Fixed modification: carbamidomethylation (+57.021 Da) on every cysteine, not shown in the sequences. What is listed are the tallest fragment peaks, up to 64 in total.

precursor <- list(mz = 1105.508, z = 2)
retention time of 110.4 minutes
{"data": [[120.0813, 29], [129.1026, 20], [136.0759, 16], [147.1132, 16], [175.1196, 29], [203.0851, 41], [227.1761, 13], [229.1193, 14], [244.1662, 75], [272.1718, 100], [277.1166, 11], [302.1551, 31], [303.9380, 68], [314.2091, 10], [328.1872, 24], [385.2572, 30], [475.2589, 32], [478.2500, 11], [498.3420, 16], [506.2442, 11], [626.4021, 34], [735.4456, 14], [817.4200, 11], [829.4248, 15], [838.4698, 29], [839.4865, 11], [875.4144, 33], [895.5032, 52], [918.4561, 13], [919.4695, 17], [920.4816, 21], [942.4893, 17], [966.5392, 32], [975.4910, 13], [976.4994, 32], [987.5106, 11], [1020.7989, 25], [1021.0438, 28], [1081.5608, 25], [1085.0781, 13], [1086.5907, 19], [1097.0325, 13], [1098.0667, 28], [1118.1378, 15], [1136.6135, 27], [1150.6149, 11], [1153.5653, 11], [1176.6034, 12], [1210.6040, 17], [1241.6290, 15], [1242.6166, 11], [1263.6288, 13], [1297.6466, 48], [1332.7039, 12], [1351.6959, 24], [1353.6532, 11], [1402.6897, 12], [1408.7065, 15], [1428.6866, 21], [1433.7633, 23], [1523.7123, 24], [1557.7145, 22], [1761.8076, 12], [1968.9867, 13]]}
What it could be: {"MAVFGFEMSEDAGPDGALLPR": "90%"}
Mods: none
Chemical formula: C97H148N24O31S2
Matched intensity: 44%
Cleavages seen: 17 of 20
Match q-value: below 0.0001
Protein's organism: Mus musculus
Residues whose order the peaks leave open: M1-A2, P14-D15, G16-A17
What each peak is: 272.1718 y2, 895.5032 y9, 1297.6466 y13, 203.0851 b2, 626.4021 y6, 966.5392 y10, 475.2589 y10-NH3++, 302.1551 b3, 385.2572 y3, 120.0813 imm(F), 838.4698 y8, 175.1196 y1, 1081.5608 y11, 1557.7145 y15, 1428.6866 y14, 1210.6040 y12, 498.3420 y4, 227.1761 int(LL), 1761.8076 y17, 277.1166 int(FE), 478.2500 a5, 506.2442 b5

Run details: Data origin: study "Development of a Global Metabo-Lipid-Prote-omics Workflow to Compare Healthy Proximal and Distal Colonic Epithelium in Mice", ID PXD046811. The sample comes from Mus musculus. Sample details: genotype: wild type; health: healthy. enzyme=trypsin. Instrument: Q Exactive HF-X; fragmentation: HCD.